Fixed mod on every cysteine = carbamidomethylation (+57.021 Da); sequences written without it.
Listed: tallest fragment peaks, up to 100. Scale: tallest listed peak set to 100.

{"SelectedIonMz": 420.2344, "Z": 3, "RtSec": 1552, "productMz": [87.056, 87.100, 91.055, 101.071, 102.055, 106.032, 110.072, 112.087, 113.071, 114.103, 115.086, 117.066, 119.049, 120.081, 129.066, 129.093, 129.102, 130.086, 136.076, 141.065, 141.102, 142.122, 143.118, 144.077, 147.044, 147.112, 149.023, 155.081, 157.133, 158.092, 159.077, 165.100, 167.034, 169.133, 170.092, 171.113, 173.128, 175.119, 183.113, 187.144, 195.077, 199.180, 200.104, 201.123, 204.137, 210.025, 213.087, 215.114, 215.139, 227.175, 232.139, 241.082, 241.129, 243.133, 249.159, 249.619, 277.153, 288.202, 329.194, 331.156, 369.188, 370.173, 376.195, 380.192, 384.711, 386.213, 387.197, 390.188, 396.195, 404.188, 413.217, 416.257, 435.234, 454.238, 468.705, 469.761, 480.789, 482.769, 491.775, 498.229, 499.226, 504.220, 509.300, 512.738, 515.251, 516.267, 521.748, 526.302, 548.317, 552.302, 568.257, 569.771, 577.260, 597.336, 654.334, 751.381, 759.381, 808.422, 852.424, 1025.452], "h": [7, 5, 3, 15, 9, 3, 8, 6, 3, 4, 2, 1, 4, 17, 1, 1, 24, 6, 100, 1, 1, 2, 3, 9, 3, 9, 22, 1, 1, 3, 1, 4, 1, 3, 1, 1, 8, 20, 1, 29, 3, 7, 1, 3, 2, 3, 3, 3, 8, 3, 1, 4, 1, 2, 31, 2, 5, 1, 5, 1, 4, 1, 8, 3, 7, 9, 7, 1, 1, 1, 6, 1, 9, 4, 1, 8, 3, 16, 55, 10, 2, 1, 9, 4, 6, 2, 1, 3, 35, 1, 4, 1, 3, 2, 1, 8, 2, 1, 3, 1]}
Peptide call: YLLTPREPNR
Confidence: 99%
Mods: none | Formula: C56H91N17O16 | Monoisotopic mass: 1257.6830 Da | Explained intensity: 59% | Bond coverage: 7 of 9 | Protein match: Sodium- and chloride-dependent taurine transporter (SLC6A6, P31641) | Residues: 578-587 | Protein's organism: Homo sapiens
Explained peaks:
m/z 175.119: y1
m/z 386.213: y3
m/z 515.251: y4
m/z 384.711: y6++
m/z 435.234: y7++
m/z 491.775: y8++
m/z 548.317: y9++
m/z 277.153: b2
m/z 158.092: y1-NH3
m/z 369.188: y3-NH3
m/z 498.229: y4-NH3
m/z 249.619: y4-NH3++
m/z 654.334: y5-NH3
m/z 751.381: y6-NH3
m/z 376.195: y6-NH3++
m/z 852.424: y7-NH3
m/z 482.769: y8-H2O++
m/z 249.159: a2
m/z 187.144: internal-LT-CO
m/z 199.180: internal-LL-CO
m/z 215.139: internal-LT
m/z 227.175: internal-LL
m/z 87.056: N immonium
m/z 102.055: E immonium
m/z 112.087: R-NH3 immonium
m/z 136.076: Y immonium

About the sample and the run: Sample organism: Homo sapiens. Sample details: material: extracellular vesicles from monocyte-derived macrophages. Peptides were produced with trypsin as the protease. Fragmentation was done with HCD.